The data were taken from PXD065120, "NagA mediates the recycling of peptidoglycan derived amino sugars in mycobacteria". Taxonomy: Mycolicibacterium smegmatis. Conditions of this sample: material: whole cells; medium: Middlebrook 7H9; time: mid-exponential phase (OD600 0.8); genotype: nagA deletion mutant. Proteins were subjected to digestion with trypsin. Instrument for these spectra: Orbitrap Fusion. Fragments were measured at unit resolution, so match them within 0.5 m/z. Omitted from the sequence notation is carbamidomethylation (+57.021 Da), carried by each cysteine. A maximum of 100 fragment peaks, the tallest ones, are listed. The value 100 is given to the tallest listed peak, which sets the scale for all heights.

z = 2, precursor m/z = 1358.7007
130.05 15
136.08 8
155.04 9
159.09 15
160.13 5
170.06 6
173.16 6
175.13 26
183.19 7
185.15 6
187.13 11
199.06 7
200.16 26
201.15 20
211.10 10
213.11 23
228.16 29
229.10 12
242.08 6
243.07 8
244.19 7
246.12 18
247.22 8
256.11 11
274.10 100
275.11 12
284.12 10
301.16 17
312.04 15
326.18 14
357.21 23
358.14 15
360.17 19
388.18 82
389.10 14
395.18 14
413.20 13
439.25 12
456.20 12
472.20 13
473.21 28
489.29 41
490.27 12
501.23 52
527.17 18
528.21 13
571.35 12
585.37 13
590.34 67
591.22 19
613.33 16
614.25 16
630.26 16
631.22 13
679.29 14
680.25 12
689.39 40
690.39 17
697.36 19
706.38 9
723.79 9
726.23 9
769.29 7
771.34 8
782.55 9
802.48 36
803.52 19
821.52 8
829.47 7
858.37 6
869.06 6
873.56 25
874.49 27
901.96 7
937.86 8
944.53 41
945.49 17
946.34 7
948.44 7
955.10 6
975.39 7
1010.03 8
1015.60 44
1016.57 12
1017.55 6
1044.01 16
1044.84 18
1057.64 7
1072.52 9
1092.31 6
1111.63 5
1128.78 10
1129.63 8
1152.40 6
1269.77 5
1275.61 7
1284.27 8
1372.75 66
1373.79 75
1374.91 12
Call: SWNIEPDLSNSTPFLAAALVTGGTVR
Estimated confidence: very strong
Modified residues: none
Elemental formula: C121H190N32O39
Taxon: Mycolicibacterium smegmatis
Order not shown by the fragments: S1-N3, P6-T12, G22-V25
Marked peaks: 274.10 b2 or y2, 388.18 b3, 590.34 y6, 1372.75 y14, 501.23 b4, 1015.60 y11, 944.53 y10, 489.29 y5, 689.39 y7, 802.48 y8, 473.21 a4, 175.13 y1, 873.56 y9, 357.21 y3-H2O, 803.52 y8 M+1, 591.22 y6 M+1, 360.17 a3, 246.12 a2, 945.49 y10 M+1, 690.39 y7 M+1, 613.33 b5-NH3, 1044.01 y21^2, 630.26 b5, 159.09 W immonium, 389.10 b3 M+1, 472.20 y5-NH3, 490.27 y5 M+1, 1016.57 y11 M+1, 256.11 b2-H2O, 1128.78 y12, 1129.63 y12 M+1, 1275.61 y13, 1111.63 y12-NH3